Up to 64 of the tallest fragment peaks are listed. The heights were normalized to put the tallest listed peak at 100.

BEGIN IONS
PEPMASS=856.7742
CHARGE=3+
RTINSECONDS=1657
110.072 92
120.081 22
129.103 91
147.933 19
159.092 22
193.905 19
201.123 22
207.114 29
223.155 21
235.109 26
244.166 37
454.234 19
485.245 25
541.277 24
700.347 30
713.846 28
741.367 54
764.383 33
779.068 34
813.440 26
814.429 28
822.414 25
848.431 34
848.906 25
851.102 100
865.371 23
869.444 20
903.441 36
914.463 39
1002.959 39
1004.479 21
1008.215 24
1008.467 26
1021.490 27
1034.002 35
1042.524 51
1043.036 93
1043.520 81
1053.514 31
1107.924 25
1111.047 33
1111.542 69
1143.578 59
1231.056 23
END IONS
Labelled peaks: 110.072 is H immonium | 120.081 is F immonium | 207.114 is a2 | 235.109 is b2 | 485.245 is b4 | 541.277 is b10 2+ | 700.347 is y5 | 813.440 is y6 | 851.102 is parent-NH3 3+ | 869.444 is b16-H2O 2+ | 914.463 is y7 | 1034.002 is b19-NH3 2+ | 1042.524 is y8 | 1111.047 is y19 2+ | 1111.542 is y19 2+ isotope | 1143.578 is y9
Proposed peptide: SFLHSTSHLASEKTQTLSQYFR, probability 90%
Error: +9.3 ppm; Bonds covered: 9 of 21; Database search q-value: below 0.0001; Protein: PRC-barrel domain protein (DEACI_0527, A0A8S0VVP1); Location: 177-198; Protein's organism: Acididesulfobacillus acetoxydans

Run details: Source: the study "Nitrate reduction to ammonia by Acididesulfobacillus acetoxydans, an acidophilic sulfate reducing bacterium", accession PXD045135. Organism: Acididesulfobacillus acetoxydans. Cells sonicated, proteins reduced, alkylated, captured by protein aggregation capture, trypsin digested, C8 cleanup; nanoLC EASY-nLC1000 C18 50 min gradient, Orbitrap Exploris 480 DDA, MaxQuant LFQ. The sample: strain: DSM 29876; material: cells; medium: anoxic basal medium with glycerol and yeast extract; time: mid-exponential phase; treatment: nitrate as electron acceptor (20 mM nitrate). Protein digestion was performed with trypsin. Measured on Orbitrap Exploris 480 (HCD).